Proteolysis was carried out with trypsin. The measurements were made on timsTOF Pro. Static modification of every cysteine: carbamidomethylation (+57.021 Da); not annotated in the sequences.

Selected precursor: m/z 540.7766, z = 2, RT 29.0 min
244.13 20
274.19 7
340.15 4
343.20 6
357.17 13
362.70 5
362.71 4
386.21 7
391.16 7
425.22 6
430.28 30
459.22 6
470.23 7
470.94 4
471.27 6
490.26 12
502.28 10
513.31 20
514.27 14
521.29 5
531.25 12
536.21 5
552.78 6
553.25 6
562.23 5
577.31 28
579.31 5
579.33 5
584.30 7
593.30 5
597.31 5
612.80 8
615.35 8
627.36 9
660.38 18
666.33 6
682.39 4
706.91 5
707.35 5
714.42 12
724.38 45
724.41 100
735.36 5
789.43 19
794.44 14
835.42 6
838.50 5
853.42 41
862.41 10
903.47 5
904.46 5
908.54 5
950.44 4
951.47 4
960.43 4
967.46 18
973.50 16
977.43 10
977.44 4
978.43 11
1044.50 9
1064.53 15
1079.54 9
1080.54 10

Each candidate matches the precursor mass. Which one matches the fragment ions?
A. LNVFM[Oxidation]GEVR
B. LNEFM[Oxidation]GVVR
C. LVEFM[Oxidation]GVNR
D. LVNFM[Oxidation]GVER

Choice B (LNEFM[Oxidation]GVVR). The matched b and y ions number 3 for A, 7 for B, 1 for C and 1 for D.

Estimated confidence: 99%
Annotation: 274.19 is y_2, 430.28 is y_4, 577.31 is y_5, 724.38 is y_6, 362.70 is y_6^2, 853.42 is y_7, 967.46 is y_8, 513.31 is y_5-64, 660.38 is y_6-64, 707.35 is y_6-17, 789.43 is y_7-64, 835.42 is y_7-18, 950.44 is y_8-17, 340.15 is b_3-17, 391.16 is int NEF